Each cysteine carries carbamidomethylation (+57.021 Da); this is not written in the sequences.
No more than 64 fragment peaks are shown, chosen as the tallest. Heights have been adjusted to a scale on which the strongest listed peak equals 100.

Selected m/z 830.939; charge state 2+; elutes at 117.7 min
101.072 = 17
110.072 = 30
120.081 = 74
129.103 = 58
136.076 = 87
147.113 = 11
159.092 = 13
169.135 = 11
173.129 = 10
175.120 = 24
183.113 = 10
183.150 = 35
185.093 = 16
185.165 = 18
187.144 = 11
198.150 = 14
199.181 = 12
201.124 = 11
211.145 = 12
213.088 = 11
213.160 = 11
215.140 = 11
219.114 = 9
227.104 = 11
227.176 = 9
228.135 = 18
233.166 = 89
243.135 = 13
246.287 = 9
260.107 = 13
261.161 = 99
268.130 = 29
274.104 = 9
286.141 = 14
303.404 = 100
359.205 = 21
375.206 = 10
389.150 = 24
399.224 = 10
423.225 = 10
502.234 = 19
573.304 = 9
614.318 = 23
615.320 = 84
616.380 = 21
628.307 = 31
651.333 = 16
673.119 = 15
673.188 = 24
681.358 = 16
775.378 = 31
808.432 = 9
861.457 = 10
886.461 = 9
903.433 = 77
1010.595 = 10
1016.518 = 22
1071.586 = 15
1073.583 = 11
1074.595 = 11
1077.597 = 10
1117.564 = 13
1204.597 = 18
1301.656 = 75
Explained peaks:
175.120  y1+
359.205  y3+
628.307  y6+
775.378  y7+
903.433  y9+
1016.518  y10+
1117.564  y11+
1204.597  y12+
1301.656  y13+
651.333  y13++
261.161  b2+
233.166  a2+
268.130  internal PST-H2O
286.141  internal PST
399.224  internal PSTI
120.081  imm F
Best match: IFVPSTIGAFGPDSPR
Confidence in the match: 0.99
PTMs: none
Monoisotopic mass: 1659.8621 Da
Matched intensity: 41%
Backbone bonds with an ion: 10 of 15
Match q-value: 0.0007
Organism: Drosophila melanogaster
Neutral mass: 1659.863 Da
Residues the ladder does not order: I1-F2, G8-A9, G11-D13, S14-P15

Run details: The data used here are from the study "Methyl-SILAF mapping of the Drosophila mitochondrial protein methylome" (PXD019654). The sample material stems from Drosophila melanogaster. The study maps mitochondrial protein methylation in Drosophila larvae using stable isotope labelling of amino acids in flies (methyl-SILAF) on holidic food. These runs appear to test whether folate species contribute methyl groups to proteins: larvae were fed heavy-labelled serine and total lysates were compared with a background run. Cleavage enzyme: trypsin. Frag. method: HCD.